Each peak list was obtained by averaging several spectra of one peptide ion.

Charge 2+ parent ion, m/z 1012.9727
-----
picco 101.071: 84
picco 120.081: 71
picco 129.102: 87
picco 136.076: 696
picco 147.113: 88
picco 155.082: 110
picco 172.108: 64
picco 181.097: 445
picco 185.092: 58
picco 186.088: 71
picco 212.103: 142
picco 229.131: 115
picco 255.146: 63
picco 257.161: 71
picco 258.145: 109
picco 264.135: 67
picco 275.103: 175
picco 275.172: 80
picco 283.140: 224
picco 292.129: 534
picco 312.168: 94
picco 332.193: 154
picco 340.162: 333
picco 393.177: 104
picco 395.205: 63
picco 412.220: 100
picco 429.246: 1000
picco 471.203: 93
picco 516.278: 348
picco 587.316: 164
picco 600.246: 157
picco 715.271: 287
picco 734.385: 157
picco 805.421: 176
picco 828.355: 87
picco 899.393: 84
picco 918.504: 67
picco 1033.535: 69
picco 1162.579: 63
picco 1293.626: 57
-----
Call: YQTPGGQMEDIAFASPGQK - very high
Modified residues: none | Elemental formula: C88H133N23O30S | Matched intensity: 81% | Bonds covered: 14 of 18 | Residues whose order the peaks leave open: Y1-Q2, P4-Q7
Fragment ions:
-----
picco 101.071: 84 immonium Q
picco 120.081: 71 immonium F
picco 129.102: 87 y1-H2O+
picco 136.076: 696 immonium Y
picco 147.113: 88 y1+
picco 155.082: 110 PG internal
picco 172.108: 64 none
picco 181.097: 445 none
picco 185.092: 58 SP internal
picco 186.088: 71 GQ internal
picco 212.103: 142 PGG internal
picco 229.131: 115 none
picco 255.146: 63 none
picco 257.161: 71 y2-H2O+
picco 258.145: 109 y2-NH3+
picco 264.135: 67 a2+
picco 275.103: 175 b2-NH3+
picco 275.172: 80 y2+
picco 283.140: 224 PGQ internal
picco 292.129: 534 b2+
picco 312.168: 94 none
picco 332.193: 154 y3+
picco 340.162: 333 PGGQ internal
picco 393.177: 104 b3+
picco 395.205: 63 none
picco 412.220: 100 y4-NH3+
picco 429.246: 1000 y4+
picco 471.203: 93 PGGQM internal
picco 516.278: 348 y5+
picco 587.316: 164 y6+
picco 600.246: 157 PGGQME internal
picco 715.271: 287 none
picco 734.385: 157 y7+
picco 805.421: 176 y8+
picco 828.355: 87 none
picco 899.393: 84 none
picco 918.504: 67 y9+
picco 1033.535: 69 y10+
picco 1162.579: 63 y11+
picco 1293.626: 57 y12+
-----

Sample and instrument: Taxonomy: Escherichia coli. Note that fragmentation was by HCD.